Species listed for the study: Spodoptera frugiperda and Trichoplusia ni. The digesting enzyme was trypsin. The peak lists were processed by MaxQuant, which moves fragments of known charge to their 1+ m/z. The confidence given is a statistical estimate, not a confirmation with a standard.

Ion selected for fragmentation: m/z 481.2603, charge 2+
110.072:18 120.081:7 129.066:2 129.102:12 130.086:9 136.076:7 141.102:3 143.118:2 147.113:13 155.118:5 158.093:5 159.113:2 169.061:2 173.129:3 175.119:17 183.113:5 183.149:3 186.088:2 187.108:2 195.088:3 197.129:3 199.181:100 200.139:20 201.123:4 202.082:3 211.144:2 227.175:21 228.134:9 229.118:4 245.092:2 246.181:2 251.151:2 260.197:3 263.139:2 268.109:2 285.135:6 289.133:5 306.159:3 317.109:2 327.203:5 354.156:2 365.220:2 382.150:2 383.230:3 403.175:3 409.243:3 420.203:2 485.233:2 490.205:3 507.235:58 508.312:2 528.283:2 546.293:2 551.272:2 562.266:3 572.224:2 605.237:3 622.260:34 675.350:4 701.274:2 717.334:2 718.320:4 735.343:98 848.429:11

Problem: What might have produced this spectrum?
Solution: LILDSNMR
Conf.: 99%

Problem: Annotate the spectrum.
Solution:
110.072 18 ?
120.081 7 ?
129.066 2 ?
129.102 12 ?
130.086 9 ?
136.076 7 ?
141.102 3 ?
143.118 2 ?
147.113 13 ?
155.118 5 ?
158.093 5 y1-NH3
159.113 2 ?
169.061 2 ?
173.129 3 ?
175.119 17 y1
183.113 5 ?
183.149 3 ?
186.088 2 ?
187.108 2 ?
195.088 3 ?
197.129 3 ?
199.181 100 a2
200.139 20 ?
201.123 4 int. LD-CO
202.082 3 int. SN
211.144 2 ?
227.175 21 b2
228.134 9 ?
229.118 4 int. LD
245.092 2 ?
246.181 2 ?
251.151 2 ?
260.197 3 ?
263.139 2 ?
268.109 2 ?
285.135 6 ?
289.133 5 y2-NH3
306.159 3 y2
317.109 2 int. DSN
327.203 5 ?
354.156 2 ?
365.220 2 ?
382.150 2 ?
383.230 3 ?
403.175 3 y3-NH3
409.243 3 ?
420.203 2 y3
485.233 2 ?
490.205 3 y4-NH3
507.235 58 y4
508.312 2 ?
528.283 2 ?
546.293 2 ?
551.272 2 ?
562.266 3 ?
572.224 2 ?
605.237 3 y5-NH3
622.260 34 y5
675.350 4 ?
701.274 2 ?
717.334 2 y6-H2O
718.320 4 y6-NH3
735.343 98 y6
848.429 11 y7